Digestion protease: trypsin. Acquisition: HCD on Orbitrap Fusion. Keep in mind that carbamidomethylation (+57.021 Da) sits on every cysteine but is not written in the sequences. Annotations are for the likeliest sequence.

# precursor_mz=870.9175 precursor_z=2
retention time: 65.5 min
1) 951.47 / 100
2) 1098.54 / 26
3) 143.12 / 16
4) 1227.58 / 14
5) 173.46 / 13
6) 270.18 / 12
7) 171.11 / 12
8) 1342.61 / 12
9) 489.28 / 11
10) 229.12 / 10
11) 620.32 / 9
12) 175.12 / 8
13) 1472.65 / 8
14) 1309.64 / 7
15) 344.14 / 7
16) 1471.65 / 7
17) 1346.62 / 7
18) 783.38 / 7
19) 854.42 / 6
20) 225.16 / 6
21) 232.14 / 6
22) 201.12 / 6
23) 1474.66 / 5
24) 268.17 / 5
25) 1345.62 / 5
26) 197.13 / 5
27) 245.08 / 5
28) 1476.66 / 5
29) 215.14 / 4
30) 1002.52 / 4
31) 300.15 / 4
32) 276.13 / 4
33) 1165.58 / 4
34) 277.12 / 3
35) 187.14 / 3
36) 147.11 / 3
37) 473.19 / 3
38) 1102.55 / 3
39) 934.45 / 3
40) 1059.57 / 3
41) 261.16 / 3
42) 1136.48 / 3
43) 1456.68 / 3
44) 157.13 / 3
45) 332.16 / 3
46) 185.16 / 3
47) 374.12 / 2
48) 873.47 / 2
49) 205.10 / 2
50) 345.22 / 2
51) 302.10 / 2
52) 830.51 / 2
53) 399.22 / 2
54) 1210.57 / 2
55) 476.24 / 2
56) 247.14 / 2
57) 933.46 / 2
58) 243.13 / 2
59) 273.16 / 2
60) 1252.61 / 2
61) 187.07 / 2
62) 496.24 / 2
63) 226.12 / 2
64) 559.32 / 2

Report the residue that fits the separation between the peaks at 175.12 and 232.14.
The gap comes to 57.02. The residue that fits is glycine (G), residue mass 57.02.

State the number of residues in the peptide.
The peptide is 16 residues long.

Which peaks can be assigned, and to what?
175.12 y1, 232.14 y2, 345.22 y3, 489.28 y5, 620.32 y6, 783.38 y7, 854.42 y8, 951.47 y9, 476.24 y9++, 1098.54 y10, 1227.58 y11, 1342.61 y12, 1471.65 y13, 171.11 b2, 270.18 b3, 399.22 b4, 933.46 y9-H2O, 934.45 y9-NH3, 496.24 b5-H2O, 143.12 a2, 201.12 int(SI), 229.12 int(VE), 245.08 int(ED), 277.12 int(EF), 332.16 int(PAY), 344.14 int(VED), 374.12 int(EDE), 473.19 int(VEDE), 1472.65 y13 M+1

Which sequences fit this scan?
GIVEDEFPAYMGSIGR
Assignment confidence: 99%
Alternative assignments: none
Probable co-eluting peptide: LTAFGSYENTVAALER/2 at m/z 871.44, with 215.14 b2, 559.32 y5, 873.47 y8, 1002.52 y9, 1165.58 y10, 1252.61 y11, 1309.64 y12